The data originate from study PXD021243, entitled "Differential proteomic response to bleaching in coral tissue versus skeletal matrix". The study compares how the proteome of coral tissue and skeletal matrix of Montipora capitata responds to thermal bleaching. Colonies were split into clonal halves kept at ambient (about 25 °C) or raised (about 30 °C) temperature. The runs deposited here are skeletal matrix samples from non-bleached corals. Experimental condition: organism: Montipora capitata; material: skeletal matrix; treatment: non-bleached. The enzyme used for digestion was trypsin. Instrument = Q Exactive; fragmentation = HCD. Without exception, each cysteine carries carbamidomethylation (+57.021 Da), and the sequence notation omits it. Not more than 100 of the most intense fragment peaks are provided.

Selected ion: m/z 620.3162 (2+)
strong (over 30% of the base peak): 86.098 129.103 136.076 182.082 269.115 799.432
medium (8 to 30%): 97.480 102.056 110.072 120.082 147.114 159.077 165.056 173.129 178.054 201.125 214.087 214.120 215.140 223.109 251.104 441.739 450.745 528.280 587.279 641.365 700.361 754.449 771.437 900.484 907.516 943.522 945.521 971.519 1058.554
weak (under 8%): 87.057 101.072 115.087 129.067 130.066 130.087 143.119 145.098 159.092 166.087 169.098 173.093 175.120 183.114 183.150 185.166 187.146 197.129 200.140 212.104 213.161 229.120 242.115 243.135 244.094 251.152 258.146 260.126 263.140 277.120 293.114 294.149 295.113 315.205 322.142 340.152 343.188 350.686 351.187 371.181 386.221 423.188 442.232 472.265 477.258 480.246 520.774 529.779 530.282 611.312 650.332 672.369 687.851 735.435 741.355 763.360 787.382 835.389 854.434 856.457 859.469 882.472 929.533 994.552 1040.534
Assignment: RWPM(+15.99)LVTASY (prob. 98%)
Elemental formula: C57H86N14O15S | Theoretical neutral mass: 1238.6118 Da | Precursor mass error: +4.9 ppm | Share of listed intensity explained: 58% | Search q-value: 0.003 | Neutral mass: 1238.618 Da
Annotation: y1 at 182.082, y2 at 269.115, y3 at 340.152, b2 at 343.188, b4 at 587.279, b5 at 700.361, b5++ at 350.686, b6 at 799.432, b7 at 900.484, b7++ at 450.745, b8 at 971.519, b9 at 1058.554, b9++ at 529.779, y2-H2O at 251.104, y3-H2O at 322.142, y4-H2O at 423.188, b6-CH4SO at 735.435, b7-H2O at 882.472, b7-H2O++ at 441.739, b7-NH3++ at 442.232, b8-CH4SO at 907.516, b8-H2O++ at 477.258, b9-CH4SO at 994.552, b9-H2O at 1040.534, b9-H2O++ at 520.774, a5 at 672.369, a6 at 771.437, a8 at 943.522, parent-H2O++ at 611.312, internal TA-CO at 145.098, internal AS at 159.077, internal TA at 173.093, internal VT-CO at 173.129, internal VT-H2O at 183.114, internal LV-CO at 185.166, internal VT at 201.125, internal LV at 213.161, internal TAS-H2O at 242.115, internal TAS at 260.126, immonium L/I at 86.098, immonium Y at 136.076, immonium W at 159.092, b9++ isotope at 530.282